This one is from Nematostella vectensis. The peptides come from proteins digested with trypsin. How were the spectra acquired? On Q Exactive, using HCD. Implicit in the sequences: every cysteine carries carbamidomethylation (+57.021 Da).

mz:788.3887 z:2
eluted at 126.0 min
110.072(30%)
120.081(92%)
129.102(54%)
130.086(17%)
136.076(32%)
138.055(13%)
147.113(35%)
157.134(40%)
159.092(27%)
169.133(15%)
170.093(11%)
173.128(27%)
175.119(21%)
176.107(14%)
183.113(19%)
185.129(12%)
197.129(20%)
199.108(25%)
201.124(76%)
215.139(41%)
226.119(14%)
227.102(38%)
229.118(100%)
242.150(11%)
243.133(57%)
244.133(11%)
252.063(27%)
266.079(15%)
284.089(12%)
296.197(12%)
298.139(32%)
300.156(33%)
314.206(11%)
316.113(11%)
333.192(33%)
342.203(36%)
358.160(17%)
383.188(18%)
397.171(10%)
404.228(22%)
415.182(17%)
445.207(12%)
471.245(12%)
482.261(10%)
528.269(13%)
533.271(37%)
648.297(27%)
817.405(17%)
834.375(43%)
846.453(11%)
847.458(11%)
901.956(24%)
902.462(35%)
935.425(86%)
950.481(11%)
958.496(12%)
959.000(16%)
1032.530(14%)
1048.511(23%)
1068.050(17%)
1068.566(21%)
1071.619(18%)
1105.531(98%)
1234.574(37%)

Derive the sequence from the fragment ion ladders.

The neutral mass is 1574.763 Da for the 2+ precursor at m/z 788.3887.

y ions, from the C-terminus, starting at water plus a proton (19.018):
y1 147.113: +128.095 = K
y2 333.192: +186.079 = W
y3 404.228: +71.036 = A
y4 533.271: +129.043 = E
y5 648.297: +115.026 = D
y6 834.375: +186.078 = W
y7 935.425: +101.050 = T
y8 1048.511: +113.086 = L/I
y9 1105.531: +57.020 = G
y10 1234.574: +129.043 = E
The gap from the last y ion to the whole peptide (MH+) is 341.20, which corresponds to residues not identified by this step

b series, read from the N-terminus, beginning at a proton (1.007):
b2 229.118: +228.111 = a gap that may be D + L/I, or E + V, or M + P (this step gives no order)
b3 342.203: +113.085 = L/I
b4 471.245: +129.042 = E
b5 528.269: +57.024 = G

These steps get as far as {228.111}LEGLTWDEAWK, leaving the gaps open. Each L may be isoleucine.

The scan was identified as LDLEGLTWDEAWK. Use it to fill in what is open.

Gap 228.111 -> LD (228.111)
Whole peptide: calculated 1574.762 Da, measured 1574.763.

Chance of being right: 99%
Peak annotations: 129.102 -> y(1)-H2O, 130.086 -> y(1)-NH3, 147.113 -> y(1), 159.092 -> imm W, 197.129 -> int LT-H2O, 201.124 -> a(2), 215.139 -> int LT, 229.118 -> b(2), 243.133 -> int LE, 300.156 -> int LEG, 314.206 -> a(3), 316.113 -> int DEA, 333.192 -> y(2), 342.203 -> b(3), 358.160 -> int DLE, 404.228 -> y(3), 415.182 -> int DLEG, 471.245 -> b(4), 528.269 -> b(5), 533.271 -> y(4), 648.297 -> y(5), 834.375 -> y(6), 935.425 -> y(7), 1048.511 -> y(8), 1105.531 -> y(9), 1234.574 -> y(10)